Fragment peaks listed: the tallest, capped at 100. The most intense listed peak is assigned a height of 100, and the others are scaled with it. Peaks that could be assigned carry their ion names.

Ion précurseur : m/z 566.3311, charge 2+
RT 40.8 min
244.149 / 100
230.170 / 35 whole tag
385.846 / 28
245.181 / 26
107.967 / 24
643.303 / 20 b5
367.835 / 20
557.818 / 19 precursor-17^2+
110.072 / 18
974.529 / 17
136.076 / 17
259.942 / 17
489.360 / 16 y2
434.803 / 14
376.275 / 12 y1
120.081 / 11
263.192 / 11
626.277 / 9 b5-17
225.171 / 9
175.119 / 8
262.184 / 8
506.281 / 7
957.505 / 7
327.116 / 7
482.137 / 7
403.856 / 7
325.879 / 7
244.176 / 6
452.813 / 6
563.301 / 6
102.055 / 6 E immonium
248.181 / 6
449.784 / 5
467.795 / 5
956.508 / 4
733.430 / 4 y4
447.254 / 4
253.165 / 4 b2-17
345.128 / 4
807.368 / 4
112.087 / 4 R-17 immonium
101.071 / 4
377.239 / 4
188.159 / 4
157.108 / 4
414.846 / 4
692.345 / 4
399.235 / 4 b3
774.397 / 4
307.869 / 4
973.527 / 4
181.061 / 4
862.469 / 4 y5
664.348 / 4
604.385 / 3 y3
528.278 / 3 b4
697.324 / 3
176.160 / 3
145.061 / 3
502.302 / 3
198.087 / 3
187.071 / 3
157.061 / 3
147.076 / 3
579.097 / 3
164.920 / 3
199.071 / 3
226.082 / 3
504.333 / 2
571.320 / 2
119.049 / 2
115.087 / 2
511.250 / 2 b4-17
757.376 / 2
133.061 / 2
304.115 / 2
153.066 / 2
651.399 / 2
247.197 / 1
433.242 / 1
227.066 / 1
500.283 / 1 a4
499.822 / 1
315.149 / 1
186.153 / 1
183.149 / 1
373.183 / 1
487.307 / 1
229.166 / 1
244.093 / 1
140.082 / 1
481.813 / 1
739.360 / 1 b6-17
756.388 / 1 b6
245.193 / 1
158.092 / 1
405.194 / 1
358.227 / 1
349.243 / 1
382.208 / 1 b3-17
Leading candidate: RLEEDLK[TMT6plex]
Confidence: confident, 98%
Runners-up: -
Molecular formula: C46[13C]4H87N12[15N]O16 | Calculated monoisotopic mass: 1130.6498 Da | Explained intensity: 22% | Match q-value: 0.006 | Protein's organism: Mus musculus | Observed mass: 1130.648 Da

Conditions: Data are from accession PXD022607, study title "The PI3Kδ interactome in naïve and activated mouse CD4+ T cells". Derived from Mus musculus. Sample conditions: material: CD4+ T cell blasts; extract: streptavidin affinity purification; mixed: p110δ-AviTag vs control pull-down, unstimulated vs TCR-stimulated. Cleaved with trypsin. Precursors were fragmented using HCD; instrument: Q Exactive Plus.